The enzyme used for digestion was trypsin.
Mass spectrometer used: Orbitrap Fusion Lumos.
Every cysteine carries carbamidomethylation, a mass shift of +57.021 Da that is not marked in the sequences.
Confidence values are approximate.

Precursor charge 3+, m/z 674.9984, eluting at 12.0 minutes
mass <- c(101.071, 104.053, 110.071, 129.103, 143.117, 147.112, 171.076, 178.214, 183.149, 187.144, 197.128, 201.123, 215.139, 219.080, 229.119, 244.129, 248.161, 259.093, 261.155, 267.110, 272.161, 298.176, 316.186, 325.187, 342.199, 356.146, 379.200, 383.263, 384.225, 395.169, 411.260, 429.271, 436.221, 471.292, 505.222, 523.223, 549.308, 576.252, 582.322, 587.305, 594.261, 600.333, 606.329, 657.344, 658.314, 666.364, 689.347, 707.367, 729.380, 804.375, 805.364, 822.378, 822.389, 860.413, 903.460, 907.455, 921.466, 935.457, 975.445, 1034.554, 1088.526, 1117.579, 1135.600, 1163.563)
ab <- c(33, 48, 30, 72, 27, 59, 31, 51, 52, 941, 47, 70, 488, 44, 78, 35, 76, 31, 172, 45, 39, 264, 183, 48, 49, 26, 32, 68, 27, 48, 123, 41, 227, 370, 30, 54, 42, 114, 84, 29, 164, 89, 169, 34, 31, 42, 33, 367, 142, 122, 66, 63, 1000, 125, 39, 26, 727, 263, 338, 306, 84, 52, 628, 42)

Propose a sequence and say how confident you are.
EHQQALDILDMEEPINK
Match confidence: 99%

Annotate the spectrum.
immonium Q: 101.071
immonium M: 104.053
immonium H: 110.071
y1-H2O: 129.103
y1: 147.112
y2-NH3: 244.129
y2: 261.155
b2: 267.110
internal-PIN: 325.187
internal-LDI: 342.199
internal-EEP: 356.146
b3: 395.169
y4: 471.292
b4-H2O: 505.222
b4: 523.223
b5-H2O: 576.252
y5-H2O: 582.322
b5: 594.261
y5: 600.333
b6-H2O: 689.347
y6: 729.380
b7-H2O: 804.375
b7: 822.378
y7: 860.413
b8: 935.457
y8: 975.445
y9: 1088.526
b10: 1163.563

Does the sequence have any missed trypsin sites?
It has none.

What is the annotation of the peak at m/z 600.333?
The ion y5 gives the peak at m/z 600.333; it corresponds to the last 5 residues (EPINK), charge 1+.

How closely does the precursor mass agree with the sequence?
The calculated value is m/z 674.9982, and the resulting error is +0.3 ppm.